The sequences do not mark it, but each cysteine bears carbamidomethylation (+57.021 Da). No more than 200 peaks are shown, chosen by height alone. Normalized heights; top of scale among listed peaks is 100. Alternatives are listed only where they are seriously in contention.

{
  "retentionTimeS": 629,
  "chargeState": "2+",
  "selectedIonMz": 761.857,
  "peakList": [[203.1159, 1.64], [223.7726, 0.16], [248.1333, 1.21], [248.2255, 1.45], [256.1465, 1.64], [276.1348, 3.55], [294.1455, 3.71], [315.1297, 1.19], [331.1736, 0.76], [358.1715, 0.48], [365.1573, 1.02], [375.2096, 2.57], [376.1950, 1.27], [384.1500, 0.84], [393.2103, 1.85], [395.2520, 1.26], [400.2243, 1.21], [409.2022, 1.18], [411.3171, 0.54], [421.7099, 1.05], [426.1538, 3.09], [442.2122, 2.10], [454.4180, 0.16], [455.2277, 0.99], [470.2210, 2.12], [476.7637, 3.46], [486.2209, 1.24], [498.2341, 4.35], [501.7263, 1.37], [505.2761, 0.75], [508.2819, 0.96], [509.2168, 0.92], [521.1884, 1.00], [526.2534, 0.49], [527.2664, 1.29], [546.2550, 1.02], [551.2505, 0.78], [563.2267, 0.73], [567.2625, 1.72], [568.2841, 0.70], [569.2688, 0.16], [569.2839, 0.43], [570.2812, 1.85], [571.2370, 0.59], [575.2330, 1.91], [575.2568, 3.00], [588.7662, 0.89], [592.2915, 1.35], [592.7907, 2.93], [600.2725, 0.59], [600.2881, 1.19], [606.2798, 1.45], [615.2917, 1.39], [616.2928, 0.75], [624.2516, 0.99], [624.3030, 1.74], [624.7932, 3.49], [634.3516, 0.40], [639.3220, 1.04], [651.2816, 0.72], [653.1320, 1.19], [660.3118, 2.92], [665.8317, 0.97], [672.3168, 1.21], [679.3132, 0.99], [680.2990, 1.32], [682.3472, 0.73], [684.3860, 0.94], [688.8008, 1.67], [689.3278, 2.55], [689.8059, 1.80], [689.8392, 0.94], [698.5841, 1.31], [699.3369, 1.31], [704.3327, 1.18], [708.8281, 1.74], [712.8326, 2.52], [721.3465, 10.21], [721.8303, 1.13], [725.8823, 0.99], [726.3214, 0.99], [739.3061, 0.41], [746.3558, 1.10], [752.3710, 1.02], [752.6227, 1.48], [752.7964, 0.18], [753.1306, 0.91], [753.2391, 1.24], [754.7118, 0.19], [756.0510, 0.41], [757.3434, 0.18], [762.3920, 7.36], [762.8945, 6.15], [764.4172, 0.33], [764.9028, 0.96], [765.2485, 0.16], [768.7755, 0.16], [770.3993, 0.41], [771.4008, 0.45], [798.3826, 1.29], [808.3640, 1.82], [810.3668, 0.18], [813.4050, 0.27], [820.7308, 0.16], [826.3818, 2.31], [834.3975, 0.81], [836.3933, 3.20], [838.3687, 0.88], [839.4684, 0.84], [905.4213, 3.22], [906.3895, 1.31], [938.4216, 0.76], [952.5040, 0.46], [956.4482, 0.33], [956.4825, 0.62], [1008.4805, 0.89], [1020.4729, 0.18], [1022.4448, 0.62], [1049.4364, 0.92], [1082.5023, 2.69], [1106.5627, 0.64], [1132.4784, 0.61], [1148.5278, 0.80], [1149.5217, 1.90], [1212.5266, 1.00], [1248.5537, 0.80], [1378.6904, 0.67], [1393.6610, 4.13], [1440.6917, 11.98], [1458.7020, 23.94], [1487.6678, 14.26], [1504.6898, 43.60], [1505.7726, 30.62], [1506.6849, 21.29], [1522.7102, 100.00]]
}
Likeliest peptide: QFVQDAHQAGFM[Oxidation]K
Match confidence: 90%
PTMs: oxidation on M12
Elemental formula: C67H99N19O20S
Monoisotopic mass: 1521.7034 Da
Bond coverage: 11 of 12
From protein: Putative substrate-binding protein of aliphatic sulfonate ABC transporter (Amuc_0409, B2UND5)
Location: 309-321
Precursor neutral mass: 1521.699 Da
Residues whose order the peaks leave open: Q1-F2
Marked peaks:
ion	m/z
p	1522.7102
y4	498.2341
y2	294.1455
b2	276.1348
y8	905.4213
b10	1082.5023
b3	375.2096
b6	689.3278
b7	826.3818
b7-H2O	808.3640
y11++	624.3030
b12++	688.8008
b11-H2O++	606.2798
b11++	615.2917
y9-H2O++	501.7263
y6-NH3	680.2990
b5-H2O	600.2881
b11-NH3	1212.5266
y7	834.3975
y10	1148.5278
y5-CH4SO	505.2761
b3-NH3	358.1715
y7-CH4SO	770.3993
y9	1020.4729
y5	569.2688

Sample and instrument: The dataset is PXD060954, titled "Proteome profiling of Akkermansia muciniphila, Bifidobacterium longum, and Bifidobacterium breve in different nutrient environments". Species of origin: Akkermansia muciniphila ATCC BAA-835. The sample: strain: ATCC BAA-835; treatment: monoculture; medium: BHI base medium; material: cell pellet; time: 24 h. Enzyme used for proteolysis: trypsin. The peptides were measured on timsTOF Pro.